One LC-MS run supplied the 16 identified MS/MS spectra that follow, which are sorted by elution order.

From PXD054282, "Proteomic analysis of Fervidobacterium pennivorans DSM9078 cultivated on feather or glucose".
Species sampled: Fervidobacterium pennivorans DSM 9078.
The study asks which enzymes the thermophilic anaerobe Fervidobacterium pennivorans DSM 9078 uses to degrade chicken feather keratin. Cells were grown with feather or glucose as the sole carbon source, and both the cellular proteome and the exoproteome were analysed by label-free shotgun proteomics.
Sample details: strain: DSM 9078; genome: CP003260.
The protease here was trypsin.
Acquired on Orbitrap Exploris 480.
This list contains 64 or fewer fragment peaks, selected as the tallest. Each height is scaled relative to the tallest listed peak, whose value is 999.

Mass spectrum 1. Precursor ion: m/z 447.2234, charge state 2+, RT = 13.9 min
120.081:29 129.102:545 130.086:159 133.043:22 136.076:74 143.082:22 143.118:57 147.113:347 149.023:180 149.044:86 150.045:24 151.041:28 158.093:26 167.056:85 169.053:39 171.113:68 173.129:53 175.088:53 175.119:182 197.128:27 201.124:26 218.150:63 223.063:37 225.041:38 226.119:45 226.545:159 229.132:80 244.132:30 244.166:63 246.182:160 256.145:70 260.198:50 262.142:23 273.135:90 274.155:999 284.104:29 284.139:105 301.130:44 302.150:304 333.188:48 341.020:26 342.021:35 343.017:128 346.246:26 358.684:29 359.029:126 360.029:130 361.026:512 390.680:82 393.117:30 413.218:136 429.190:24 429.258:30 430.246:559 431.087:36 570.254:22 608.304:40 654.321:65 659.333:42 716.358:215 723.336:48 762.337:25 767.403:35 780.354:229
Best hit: LGDDM[+15.9949]KAK
Match confidence: 99%
Alternative assignments: n/a
Elemental formula: C36H64N10O14S | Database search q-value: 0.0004 | Measured neutral mass: 892.432 Da
Ion assignments: 129.102 [y1-H2O] | 130.086 [y1-NH3] | 143.118 [a2] | 147.113 [y1] | 171.113 [b2] | 201.124 [y2-NH3] | 218.150 [y2] | 346.246 [y3] | 358.684 [y7-CH4SO²⁺] | 390.680 [y7²⁺] | 608.304 [y5] | 659.333 [y6-CH4SO] | 716.358 [y7-CH4SO] | 723.336 [y6] | 762.337 [y7-H2O] | 780.354 [y7]

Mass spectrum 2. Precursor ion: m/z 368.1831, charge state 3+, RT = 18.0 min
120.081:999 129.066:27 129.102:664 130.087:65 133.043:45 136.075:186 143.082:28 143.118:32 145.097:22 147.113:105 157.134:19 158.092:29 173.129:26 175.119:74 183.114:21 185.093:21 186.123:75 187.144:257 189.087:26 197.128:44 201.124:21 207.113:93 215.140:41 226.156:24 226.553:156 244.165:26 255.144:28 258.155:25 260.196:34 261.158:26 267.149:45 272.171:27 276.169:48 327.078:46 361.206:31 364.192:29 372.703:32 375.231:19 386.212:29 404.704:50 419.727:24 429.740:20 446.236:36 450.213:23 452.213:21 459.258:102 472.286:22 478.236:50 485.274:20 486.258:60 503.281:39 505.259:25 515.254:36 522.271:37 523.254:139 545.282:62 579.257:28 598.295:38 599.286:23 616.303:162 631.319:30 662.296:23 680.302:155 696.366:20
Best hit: FFKTEQM[+15.9949]R
Match confidence: 99%
Alternative assignments: n/a
Elemental formula: C49H75N13O14S | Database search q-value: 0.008 | Measured neutral mass: 1101.527 Da
Ion assignments: 120.081 [immonium F] | 158.092 [y1-NH3] | 175.119 [y1] | 258.155 [y2-CH4SO] | 267.149 [a2] | 372.703 [y6-CH4SO²⁺] | 386.212 [y3-CH4SO] | 404.704 [y6²⁺] | 446.236 [y7-CH4SO²⁺] | 450.213 [y3] | 478.236 [y7²⁺] | 515.254 [y4-CH4SO] | 579.257 [y4] | 616.303 [y5-CH4SO] | 662.296 [y5-H2O] | 680.302 [y5]

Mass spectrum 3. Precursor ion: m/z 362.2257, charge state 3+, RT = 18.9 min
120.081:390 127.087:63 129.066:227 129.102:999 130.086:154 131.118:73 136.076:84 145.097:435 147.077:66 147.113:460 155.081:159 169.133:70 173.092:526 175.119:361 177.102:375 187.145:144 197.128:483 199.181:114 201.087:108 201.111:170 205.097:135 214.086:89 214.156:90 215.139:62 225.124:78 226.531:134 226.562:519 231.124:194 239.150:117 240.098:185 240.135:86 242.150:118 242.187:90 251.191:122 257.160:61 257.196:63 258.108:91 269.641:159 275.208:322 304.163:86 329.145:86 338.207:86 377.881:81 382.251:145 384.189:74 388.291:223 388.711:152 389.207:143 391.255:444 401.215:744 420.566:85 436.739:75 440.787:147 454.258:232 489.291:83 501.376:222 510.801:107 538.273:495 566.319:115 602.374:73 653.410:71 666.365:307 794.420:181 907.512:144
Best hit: GFVPVRKPGK
Match confidence: 90%
Alternative assignments: n/a
Elemental formula: C51H85N15O11 | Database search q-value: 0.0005 | Measured neutral mass: 1083.655 Da
Ion assignments: 120.081 [immonium F] | 129.102 [y1-H2O] | 130.086 [y1-NH3] | 147.113 [y1] | 177.102 [a2] | 205.097 [b2] | 304.163 [b3] | 391.255 [y7²⁺] | 401.215 [b4] | 440.787 [y8²⁺]

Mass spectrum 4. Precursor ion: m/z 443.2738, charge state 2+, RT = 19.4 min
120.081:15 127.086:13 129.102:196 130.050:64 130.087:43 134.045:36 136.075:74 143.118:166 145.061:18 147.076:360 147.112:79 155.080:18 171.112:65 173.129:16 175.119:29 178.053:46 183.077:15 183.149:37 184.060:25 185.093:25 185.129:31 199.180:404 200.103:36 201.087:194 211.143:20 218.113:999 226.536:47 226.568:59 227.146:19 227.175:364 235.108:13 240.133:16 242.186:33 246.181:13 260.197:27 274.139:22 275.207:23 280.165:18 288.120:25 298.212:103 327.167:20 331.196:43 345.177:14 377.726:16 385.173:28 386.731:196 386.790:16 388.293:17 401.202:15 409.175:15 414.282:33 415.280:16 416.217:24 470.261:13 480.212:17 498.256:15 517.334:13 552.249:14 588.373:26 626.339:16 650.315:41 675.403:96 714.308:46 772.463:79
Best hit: LPSAELKK
Match confidence: 90%
Alternative assignments: n/a
Elemental formula: C40H72N10O12 | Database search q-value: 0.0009 | Measured neutral mass: 884.533 Da
Ion assignments: 129.102 [y1-H2O] | 130.087 [y1-NH3] | 147.112 [y1] | 183.149 [a2] | 211.143 [b2] | 275.207 [y2] | 280.165 [b3-H2O] | 377.726 [y7-H2O²⁺] | 386.731 [y7²⁺] | 388.293 [y3] | 470.261 [a5] | 498.256 [b5] | 517.334 [y4] | 588.373 [y5] | 675.403 [y6]

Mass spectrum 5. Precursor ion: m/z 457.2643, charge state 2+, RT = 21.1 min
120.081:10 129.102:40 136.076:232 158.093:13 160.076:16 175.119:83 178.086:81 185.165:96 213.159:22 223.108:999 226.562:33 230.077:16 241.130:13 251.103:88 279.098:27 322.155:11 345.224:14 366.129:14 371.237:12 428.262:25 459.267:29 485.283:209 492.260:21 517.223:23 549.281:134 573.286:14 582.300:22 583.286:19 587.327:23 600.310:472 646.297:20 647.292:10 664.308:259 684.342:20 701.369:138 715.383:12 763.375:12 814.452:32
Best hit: VLNQNGIR
Match confidence: 90%
Alternative assignments: n/a
Elemental formula: C38H68N14O12 | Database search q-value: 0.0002 | Measured neutral mass: 912.514 Da
Ion assignments: 158.093 [y1-NH3] | 175.119 [y1] | 185.165 [a2] | 213.159 [b2] | 345.224 [y3] | 459.267 [y4] | 587.327 [y5] | 684.342 [y6-NH3] | 701.369 [y6] | 814.452 [y7]

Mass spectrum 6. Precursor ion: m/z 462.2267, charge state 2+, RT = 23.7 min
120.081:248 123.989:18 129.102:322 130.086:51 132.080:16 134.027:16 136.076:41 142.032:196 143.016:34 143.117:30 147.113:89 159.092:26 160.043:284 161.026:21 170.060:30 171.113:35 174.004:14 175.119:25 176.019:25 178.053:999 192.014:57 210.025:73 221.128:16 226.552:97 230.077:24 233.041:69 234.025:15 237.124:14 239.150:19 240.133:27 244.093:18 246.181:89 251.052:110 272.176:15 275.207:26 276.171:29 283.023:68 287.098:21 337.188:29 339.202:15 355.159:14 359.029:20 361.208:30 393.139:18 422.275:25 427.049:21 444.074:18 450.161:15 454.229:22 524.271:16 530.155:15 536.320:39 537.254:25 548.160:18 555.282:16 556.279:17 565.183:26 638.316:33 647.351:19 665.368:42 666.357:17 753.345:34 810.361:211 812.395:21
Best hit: IGDNYDVK
Match confidence: 99%
Alternative assignments: n/a
Elemental formula: C40H62N10O15 | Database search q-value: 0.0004 | Measured neutral mass: 922.439 Da
Ion assignments: 129.102 [y1-H2O] | 130.086 [y1-NH3] | 136.076 [immonium Y] | 143.117 [a2] | 147.113 [y1] | 171.113 [b2] | 246.181 [y2] | 361.208 [y3] | 524.271 [y4] | 638.316 [y5] | 753.345 [y6] | 810.361 [y7]

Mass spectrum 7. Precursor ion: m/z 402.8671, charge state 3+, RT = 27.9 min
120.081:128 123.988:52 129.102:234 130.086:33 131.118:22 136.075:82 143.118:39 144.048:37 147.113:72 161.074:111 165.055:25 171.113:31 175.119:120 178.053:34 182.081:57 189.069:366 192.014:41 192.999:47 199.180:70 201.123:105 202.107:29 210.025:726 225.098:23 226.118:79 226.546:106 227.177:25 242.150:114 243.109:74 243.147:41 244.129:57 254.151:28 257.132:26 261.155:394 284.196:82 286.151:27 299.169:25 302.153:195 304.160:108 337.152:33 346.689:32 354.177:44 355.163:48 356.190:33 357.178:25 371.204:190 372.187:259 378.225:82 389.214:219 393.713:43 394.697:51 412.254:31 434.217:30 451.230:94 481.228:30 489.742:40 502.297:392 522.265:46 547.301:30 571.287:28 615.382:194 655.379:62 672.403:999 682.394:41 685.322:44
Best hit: DIREGNAFER
Match confidence: 90%
Alternative assignments: n/a
Elemental formula: C50H79N17O18 | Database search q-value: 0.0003 | Measured neutral mass: 1205.579 Da
Ion assignments: 120.081 [immonium F] | 175.119 [y1] | 201.123 [a2] | 226.118 [y3²⁺] | 286.151 [y2-H2O] | 304.160 [y2] | 451.230 [y3] | 481.228 [y8-NH3²⁺] | 489.742 [y8²⁺] | 522.265 [y4] | 571.287 [b5] | 685.322 [b6]
Further peaks fit a co-eluting peptide: MGLIQNK, charge 2, m/z 402.23; its peaks: 147.113 [y1] | 189.069 [b2] | 261.155 [y2] | 302.153 [b3] | 389.214 [y3] | 502.297 [y4] | 615.382 [y5] | 672.403 [y6]

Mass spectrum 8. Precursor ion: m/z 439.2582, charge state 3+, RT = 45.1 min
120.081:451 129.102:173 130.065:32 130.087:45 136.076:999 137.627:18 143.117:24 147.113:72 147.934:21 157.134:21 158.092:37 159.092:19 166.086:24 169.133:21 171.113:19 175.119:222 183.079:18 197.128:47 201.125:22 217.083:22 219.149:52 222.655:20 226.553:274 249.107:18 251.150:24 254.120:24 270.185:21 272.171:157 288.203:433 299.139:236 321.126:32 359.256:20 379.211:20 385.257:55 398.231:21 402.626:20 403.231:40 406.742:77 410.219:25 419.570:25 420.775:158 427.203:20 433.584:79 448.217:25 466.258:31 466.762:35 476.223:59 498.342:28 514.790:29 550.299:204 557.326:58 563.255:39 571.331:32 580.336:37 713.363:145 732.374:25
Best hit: RGFDSVRIPIR
Match confidence: 99%
Alternative assignments: n/a
Elemental formula: C58H98N20O15 | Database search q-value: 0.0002 | Measured neutral mass: 1314.753 Da
Ion assignments: 120.081 [immonium F] | 158.092 [y1-NH3] | 175.119 [y1] | 288.203 [y2] | 385.257 [y3] | 420.775 [y7²⁺] | 433.584 [parent-NH3³⁺] | 466.258 [b8²⁺] | 466.762 [b8²⁺+i] | 476.223 [b4] | 498.342 [y4] | 514.790 [b9²⁺] | 563.255 [b5] | 571.331 [b10²⁺] | 580.336 [y10²⁺]

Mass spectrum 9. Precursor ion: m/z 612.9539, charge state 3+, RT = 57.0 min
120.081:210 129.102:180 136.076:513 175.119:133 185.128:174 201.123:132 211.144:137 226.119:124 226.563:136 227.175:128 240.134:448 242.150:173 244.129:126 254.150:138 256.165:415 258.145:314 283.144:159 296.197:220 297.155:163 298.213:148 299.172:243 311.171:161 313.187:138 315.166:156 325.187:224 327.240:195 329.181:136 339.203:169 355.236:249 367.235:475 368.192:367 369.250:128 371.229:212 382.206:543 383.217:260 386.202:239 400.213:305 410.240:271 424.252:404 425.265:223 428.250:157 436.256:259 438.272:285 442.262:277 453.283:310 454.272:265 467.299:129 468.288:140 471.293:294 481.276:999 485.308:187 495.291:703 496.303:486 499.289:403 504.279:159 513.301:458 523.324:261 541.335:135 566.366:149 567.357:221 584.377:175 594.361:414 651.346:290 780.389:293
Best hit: YFKDM[+15.9949]QDIEFTVER
Match confidence: 90%
Alternative assignments: n/a
Elemental formula: C82H121N19O27S | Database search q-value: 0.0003 | Measured neutral mass: 1835.840 Da
Ion assignments: 120.081 [immonium F] | 136.076 [immonium Y] | 175.119 [y1] | 244.129 [y4-NH3²⁺] | 283.144 [a2] | 386.202 [y3-NH3] | 504.279 [y4] | 651.346 [y5] | 780.389 [y6]

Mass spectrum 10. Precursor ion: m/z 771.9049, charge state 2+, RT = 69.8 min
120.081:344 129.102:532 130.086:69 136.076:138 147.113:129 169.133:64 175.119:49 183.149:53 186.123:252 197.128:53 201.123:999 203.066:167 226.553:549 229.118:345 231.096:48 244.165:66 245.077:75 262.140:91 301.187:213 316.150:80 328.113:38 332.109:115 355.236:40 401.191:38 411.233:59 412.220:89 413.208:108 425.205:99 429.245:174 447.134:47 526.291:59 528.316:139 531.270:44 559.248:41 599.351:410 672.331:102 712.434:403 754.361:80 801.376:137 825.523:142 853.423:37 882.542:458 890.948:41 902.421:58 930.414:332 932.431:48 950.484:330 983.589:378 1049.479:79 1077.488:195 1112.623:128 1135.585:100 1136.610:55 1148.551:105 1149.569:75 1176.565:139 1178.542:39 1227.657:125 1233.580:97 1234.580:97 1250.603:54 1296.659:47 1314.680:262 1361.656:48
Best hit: DISDETGLIAVQGPK
Match confidence: 99%
Alternative assignments: n/a
Elemental formula: C66H111N17O25 | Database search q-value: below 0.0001 | Measured neutral mass: 1541.795 Da
Ion assignments: 129.102 [y1-H2O] | 130.086 [y1-NH3] | 147.113 [y1] | 201.123 [a2] | 203.066 [internal SD] | 229.118 [b2] | 231.096 [internal ET] | 244.165 [y2] | 245.077 [internal DE] | 301.187 [y3] | 316.150 [b3] | 332.109 [internal SDE] | 355.236 [internal GLIA] | 411.233 [y4-H2O] | 412.220 [y4-NH3] | 429.245 [y4] | 528.316 [y5] | 599.351 [y6] | 712.434 [y7] | 825.523 [y8] | 882.542 [y9] | 983.589 [y10] | 1112.623 [y11] | 1227.657 [y12] | 1314.680 [y13]

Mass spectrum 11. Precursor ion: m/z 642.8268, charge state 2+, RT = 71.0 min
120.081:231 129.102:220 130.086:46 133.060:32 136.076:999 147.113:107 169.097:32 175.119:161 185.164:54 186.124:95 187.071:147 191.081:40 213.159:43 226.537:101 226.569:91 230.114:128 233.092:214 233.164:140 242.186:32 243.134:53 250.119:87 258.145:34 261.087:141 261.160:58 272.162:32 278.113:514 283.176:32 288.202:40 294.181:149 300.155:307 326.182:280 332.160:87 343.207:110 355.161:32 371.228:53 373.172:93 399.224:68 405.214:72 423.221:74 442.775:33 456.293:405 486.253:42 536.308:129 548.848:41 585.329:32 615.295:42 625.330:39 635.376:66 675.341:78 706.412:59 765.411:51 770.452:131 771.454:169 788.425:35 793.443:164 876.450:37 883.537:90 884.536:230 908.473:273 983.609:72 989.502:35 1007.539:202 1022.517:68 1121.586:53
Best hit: YNVDSAVLEFK
Match confidence: 99%
Alternative assignments: n/a
Elemental formula: C59H89N13O19 | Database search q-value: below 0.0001 | Measured neutral mass: 1283.639 Da
Ion assignments: 120.081 [immonium F] | 129.102 [y1-H2O] | 130.086 [y1-NH3] | 136.076 [immonium Y] | 147.113 [y1] | 185.164 [internal VL-CO] | 213.159 [internal VL] | 243.134 [internal LE] | 250.119 [a2] | 258.145 [internal SAV] | 261.087 [b2-NH3] | 278.113 [b2] | 294.181 [y2] | 371.228 [internal SAVL] | 373.172 [internal VDSA] | 405.214 [y3-H2O] | 423.221 [y3] | 536.308 [y4] | 635.376 [y5] | 706.412 [y6] | 793.443 [y7] | 908.473 [y8] | 1007.539 [y9] | 1121.586 [y10]

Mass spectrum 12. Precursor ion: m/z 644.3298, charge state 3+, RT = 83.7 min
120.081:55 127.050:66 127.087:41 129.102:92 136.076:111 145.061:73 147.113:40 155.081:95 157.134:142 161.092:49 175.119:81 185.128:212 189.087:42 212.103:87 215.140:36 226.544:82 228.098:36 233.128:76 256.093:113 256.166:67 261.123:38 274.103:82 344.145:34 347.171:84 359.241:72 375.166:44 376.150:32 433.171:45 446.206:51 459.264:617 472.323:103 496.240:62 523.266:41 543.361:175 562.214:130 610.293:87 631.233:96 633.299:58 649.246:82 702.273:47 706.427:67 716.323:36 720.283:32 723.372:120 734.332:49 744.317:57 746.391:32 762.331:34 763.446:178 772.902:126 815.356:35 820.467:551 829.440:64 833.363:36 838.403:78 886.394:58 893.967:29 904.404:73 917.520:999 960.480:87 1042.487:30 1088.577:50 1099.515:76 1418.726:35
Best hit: GSEIVDELKDVLHGYEK
Match confidence: 99%
Alternative assignments: n/a
Elemental formula: C85H135N21O30 | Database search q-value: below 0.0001 | Measured neutral mass: 1929.968 Da
Ion assignments: 127.050 [b2-H2O] | 129.102 [y1-H2O] | 136.076 [immonium Y] | 145.061 [b2] | 147.113 [y1] | 256.093 [b3-H2O] | 274.103 [b3] | 496.240 [y4] | 633.299 [y5] | 723.372 [y12²⁺] | 746.391 [y6] | 772.902 [y13²⁺] | 829.440 [y14²⁺] | 893.967 [y15²⁺] | 960.480 [y8] | 1088.577 [y9] | 1418.726 [b13-NH3]

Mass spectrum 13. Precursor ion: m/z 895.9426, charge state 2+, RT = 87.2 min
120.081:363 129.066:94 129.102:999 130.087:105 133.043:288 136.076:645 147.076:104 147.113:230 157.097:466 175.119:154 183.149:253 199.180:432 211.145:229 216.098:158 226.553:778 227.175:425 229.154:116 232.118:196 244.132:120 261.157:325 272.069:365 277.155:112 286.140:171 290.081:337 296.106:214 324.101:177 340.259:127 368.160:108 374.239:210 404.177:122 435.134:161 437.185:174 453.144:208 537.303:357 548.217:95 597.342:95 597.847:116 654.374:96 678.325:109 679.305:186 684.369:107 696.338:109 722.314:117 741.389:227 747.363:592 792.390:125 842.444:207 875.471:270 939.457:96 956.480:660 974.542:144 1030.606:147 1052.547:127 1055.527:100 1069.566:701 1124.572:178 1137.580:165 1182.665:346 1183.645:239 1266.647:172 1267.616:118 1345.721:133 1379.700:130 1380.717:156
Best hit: GVEC[+57.0215]YIINTGFYLNK
Match confidence: 99%
Alternative assignments: n/a
Elemental formula: C82H123N19O24S | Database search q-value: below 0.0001 | Measured neutral mass: 1789.871 Da
Ion assignments: 120.081 [immonium F] | 129.102 [a2] | 130.087 [y1-NH3] | 133.043 [immonium C(cam)] | 136.076 [immonium Y] | 147.113 [y1] | 157.097 [b2] | 199.180 [internal II-CO] | 216.098 [internal NT] | 227.175 [internal II] | 244.132 [y2-NH3] | 261.157 [y2] | 272.069 [internal EC[+57.0215]-H2O] | 277.155 [internal YI] | 286.140 [b3] | 290.081 [internal EC[+57.0215]] | 296.106 [internal C[+57.0215]Y-CO] | 324.101 [internal C[+57.0215]Y] | 368.160 [internal GFY] | 374.239 [y3] | 435.134 [internal EC[+57.0215]Y-H2O] | 437.185 [internal C[+57.0215]YI] | 453.144 [internal EC[+57.0215]Y] | 537.303 [y4] | 684.369 [y5] | 722.314 [b6] | 741.389 [y6] | 842.444 [y7] | 939.457 [y8-NH3] | 956.480 [y8] | 1052.547 [y9-NH3] | 1069.566 [y9] | 1182.665 [y10] | 1345.721 [y11]

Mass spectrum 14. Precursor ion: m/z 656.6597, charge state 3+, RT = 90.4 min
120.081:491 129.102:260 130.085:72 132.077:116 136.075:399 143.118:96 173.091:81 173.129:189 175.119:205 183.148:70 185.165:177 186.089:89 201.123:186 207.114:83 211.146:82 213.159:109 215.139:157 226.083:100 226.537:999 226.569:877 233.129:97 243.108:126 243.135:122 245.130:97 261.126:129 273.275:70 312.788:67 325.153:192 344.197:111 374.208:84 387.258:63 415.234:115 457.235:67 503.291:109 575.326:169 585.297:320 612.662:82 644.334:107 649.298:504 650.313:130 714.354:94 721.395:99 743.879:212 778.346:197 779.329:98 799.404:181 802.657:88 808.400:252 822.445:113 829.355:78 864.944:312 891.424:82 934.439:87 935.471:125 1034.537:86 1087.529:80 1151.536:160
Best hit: IVGLMTMAPYIEPEM[+15.9949]TR
Match confidence: 90%
Alternative assignments: n/a
Elemental formula: C86H142N20O26S3 | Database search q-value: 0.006 | Measured neutral mass: 1966.957 Da
Ion assignments: 136.075 [immonium Y] | 175.119 [y1] | 185.165 [a2] | 213.159 [b2] | 325.153 [y5²⁺] | 374.208 [internal PYI] | 585.297 [y5-CH4SO] | 649.298 [y5] | 778.346 [y6] | 891.424 [y7] | 1151.536 [y9]

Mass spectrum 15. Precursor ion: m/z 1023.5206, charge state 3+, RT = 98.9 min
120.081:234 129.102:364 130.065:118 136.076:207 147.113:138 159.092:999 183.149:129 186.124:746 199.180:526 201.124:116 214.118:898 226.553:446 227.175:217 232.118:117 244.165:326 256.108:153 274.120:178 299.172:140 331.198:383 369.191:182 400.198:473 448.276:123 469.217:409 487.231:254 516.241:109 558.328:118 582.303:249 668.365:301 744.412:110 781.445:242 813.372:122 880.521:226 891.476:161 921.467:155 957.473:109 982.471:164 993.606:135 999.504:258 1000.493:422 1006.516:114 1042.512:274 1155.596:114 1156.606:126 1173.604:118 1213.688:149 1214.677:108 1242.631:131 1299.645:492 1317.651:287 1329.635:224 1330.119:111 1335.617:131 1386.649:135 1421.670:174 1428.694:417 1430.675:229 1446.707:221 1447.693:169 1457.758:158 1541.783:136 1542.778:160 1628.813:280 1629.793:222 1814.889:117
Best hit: LLGGAGWDEAADVKEVEDGYIVLGYTLSK
Match confidence: 90%
Alternative assignments: n/a
Elemental formula: C139H214N32O46 | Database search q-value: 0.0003 | Measured neutral mass: 3067.540 Da
Ion assignments: 129.102 [y1-H2O] | 136.076 [immonium Y] | 147.113 [y1] | 159.092 [immonium W] | 199.180 [a2] | 227.175 [b2] | 299.172 [internal LGGA] | 448.276 [y4] | 668.365 [y6] | 781.445 [y7] | 880.521 [y8] | 993.606 [y9] | 1213.688 [y11] | 1457.758 [y13]

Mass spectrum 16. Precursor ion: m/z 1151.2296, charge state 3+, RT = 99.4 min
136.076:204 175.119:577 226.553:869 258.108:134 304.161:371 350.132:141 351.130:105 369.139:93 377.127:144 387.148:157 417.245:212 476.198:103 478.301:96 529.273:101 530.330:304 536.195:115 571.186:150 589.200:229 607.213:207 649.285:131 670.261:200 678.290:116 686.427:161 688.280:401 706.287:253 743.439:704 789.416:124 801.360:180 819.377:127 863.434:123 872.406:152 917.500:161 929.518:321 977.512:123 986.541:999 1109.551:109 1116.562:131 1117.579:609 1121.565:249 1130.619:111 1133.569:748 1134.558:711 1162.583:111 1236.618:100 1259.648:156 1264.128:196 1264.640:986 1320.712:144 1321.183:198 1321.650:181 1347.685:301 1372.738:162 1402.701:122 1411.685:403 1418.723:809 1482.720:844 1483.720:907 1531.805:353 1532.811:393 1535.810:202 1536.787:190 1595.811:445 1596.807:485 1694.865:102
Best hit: ADAYDLYLGFSEDTLELYLENVKESAVEVR
Match confidence: 90%
Alternative assignments: n/a
Elemental formula: C155H235N35O54 | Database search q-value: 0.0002 | Measured neutral mass: 3450.667 Da
Ion assignments: 136.076 [immonium Y] | 175.119 [y1] | 258.108 [b3] | 536.195 [b5] | 649.285 [b6] | 789.416 [y7] | 917.500 [y8] | 1109.551 [y19-H2O²⁺] | 1130.619 [y10] | 1259.648 [y11] | 1264.128 [y22²⁺] | 1372.738 [y12] | 1535.810 [y13]
Further peaks fit a co-eluting peptide: ETSSSDVIAMFM[+15.9949]GWGGVLIER, charge 2, m/z 1151.05; its peaks: 304.161 [y2] | 417.245 [y3] | 530.330 [y4] | 706.287 [b7] | 743.439 [y7] | 819.377 [b8] | 929.518 [y8] | 986.541 [y9] | 1133.569 [y10] | 1411.685 [y12] | 1482.720 [y13] | 1595.811 [y14] | 1694.865 [y15]